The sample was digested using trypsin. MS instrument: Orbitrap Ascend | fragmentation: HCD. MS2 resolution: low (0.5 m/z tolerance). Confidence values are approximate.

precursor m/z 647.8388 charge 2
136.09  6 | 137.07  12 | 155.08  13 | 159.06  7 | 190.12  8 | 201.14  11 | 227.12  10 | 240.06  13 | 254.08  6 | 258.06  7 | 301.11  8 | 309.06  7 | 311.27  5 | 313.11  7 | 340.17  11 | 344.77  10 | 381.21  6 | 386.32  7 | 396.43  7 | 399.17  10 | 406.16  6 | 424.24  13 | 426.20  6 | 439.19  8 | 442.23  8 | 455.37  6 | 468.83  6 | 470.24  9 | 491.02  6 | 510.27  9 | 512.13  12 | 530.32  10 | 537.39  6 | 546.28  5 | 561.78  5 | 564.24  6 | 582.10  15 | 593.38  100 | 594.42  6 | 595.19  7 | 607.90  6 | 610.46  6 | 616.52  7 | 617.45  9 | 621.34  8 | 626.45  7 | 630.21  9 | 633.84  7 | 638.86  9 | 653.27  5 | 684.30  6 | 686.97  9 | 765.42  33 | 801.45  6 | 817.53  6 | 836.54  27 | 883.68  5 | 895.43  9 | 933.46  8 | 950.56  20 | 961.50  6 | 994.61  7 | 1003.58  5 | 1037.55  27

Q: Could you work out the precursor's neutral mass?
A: First m/z − 1.00728, then × 2: 1293.663 Da.

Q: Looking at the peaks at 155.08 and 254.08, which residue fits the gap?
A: Taking the difference yields 99.00, in agreement with valine (V), residue mass 99.07.

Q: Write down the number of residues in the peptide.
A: 13 amino acid residues.

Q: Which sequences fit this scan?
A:
* GSLSNAGDPEIVK(+8), probability 99%

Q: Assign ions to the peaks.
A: 137.07 -> y1-H2O | 155.08 -> y1 | 240.06 -> b3-H2O | 254.08 -> y2 | 258.06 -> b3 | 442.23 -> b5-NH3 | 510.27 -> y10-H2O 2+ | 530.32 -> b6 | 593.38 -> y5 | 594.42 -> y5 M+1 | 638.86 -> p-H2O 2+ | 684.30 -> b8-H2O | 765.42 -> y7 | 836.54 -> y8 | 933.46 -> y9-NH3 | 950.56 -> y9 | 1037.55 -> y10

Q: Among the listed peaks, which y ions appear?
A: y1, y2, y5, y7, y8, y9 and y10.

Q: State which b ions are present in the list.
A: b3 and b6.

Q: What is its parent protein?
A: Nardilysin (NRDC, O43847), residues 93 to 105.

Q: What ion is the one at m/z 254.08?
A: The peak at m/z 254.08 belongs to y2, i.e. the last 2 residues (VK), charge 1+.